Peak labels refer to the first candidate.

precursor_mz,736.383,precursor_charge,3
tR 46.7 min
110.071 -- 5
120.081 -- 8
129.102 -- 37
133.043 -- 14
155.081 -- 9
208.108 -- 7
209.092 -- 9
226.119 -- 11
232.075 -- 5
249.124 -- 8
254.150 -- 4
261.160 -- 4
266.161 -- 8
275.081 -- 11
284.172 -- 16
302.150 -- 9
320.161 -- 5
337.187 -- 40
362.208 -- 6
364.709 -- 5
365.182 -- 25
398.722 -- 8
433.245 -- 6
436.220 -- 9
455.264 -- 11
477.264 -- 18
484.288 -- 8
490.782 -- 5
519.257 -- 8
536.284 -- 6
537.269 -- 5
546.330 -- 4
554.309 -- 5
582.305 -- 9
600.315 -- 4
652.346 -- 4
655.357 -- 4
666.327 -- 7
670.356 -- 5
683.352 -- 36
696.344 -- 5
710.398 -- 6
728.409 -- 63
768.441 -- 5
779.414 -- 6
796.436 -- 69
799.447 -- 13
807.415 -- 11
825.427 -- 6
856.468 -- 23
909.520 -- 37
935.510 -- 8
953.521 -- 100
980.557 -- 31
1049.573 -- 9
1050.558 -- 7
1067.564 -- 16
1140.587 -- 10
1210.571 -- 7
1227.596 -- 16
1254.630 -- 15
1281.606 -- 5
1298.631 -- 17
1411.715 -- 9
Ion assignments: Imm-H at 110.071, Imm-F at 120.081, y1-H2O at 129.102, Imm-C(cam) at 133.043, PG internal at 155.081, b2-H2O at 208.108, b2-NH3 at 209.092, b2 at 226.119, AC(+57.02) internal at 232.075, PGV internal at 254.150, FI internal at 261.160, y2-H2O at 266.161, C(+57.02)N internal at 275.081, y2 at 284.172, AT(-18.01)F internal at 302.150, y6++ at 364.709, b4-NH3 at 365.182, b5-NH3 at 436.220, y9++ at 477.264, y4 at 484.288, b6-NH3 at 519.257, b6 at 536.284, PFSLH internal at 582.305, a7 at 655.357, b7-NH3 at 666.327, b7 at 683.352, y6-H2O at 710.398, y6 at 728.409, a8 at 768.441, b8-NH3 at 779.414, b8 at 796.436, y7 at 799.447, y8 at 856.468, b9 at 909.520, y9-H2O at 935.510, y9 at 953.521, b10 at 980.557, y10 at 1067.564, b11 at 1140.587, y11-NH3 at 1210.571, y11 at 1227.596, b12 at 1254.630, y12-NH3 at 1281.606, y12 at 1298.631, y13 at 1411.715
Peptide candidates:
* QPGVAT(-18.01)FILAC(+57.02)NPGAPFSLHK: 85%
* anything else: 15%
Elemental formula: C102H155N27O26S | Calculated mass: 2206.1357 Da | Intensity explained: 83%

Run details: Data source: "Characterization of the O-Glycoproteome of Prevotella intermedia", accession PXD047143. The origin of the sample is Prevotella intermedia ATCC 25611 = DSM 20706. Sample conditions: strain: ATCC 25611. For digestion, trypsin was used. Tandem mass spectra were obtained on Orbitrap Fusion Lumos.